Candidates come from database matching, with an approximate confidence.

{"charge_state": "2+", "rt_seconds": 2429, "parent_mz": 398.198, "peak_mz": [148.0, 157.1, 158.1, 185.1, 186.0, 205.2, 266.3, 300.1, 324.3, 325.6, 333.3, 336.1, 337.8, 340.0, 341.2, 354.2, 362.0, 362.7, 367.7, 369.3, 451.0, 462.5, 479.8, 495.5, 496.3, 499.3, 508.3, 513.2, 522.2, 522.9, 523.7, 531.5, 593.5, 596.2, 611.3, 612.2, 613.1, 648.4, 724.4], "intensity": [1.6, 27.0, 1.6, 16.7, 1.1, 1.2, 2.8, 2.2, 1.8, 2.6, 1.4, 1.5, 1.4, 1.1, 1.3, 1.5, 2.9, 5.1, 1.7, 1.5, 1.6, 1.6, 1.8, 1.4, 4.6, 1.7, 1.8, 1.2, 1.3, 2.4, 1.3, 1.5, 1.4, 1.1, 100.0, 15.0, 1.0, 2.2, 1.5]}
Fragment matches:
157.1,a2
185.1,b2
300.1,b3
362.7,y6 2+
496.3,y4
611.3,y5
612.2,y5 13C
648.4,b6
Proposed sequence: AIDKYGE
Estimated confidence: secure
Theoretical neutral mass: 794.3810 Da
Matched intensity: 78%
Bonds covered: 4 of 6
Source protein: Glutathione reductase (pgr1, P78965)
Residues: 371-377
Species: Schizosaccharomyces pombe
Precursor neutral mass: 794.381 Da
Residues whose order the peaks leave open: K4-G6

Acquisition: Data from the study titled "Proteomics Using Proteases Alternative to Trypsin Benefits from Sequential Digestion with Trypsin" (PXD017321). The sample was sourced from Schizosaccharomyces pombe OY26. Measured on LTQ Orbitrap Elite (CID). Low-resolution MS/MS; allow 0.5 m/z on fragment masses.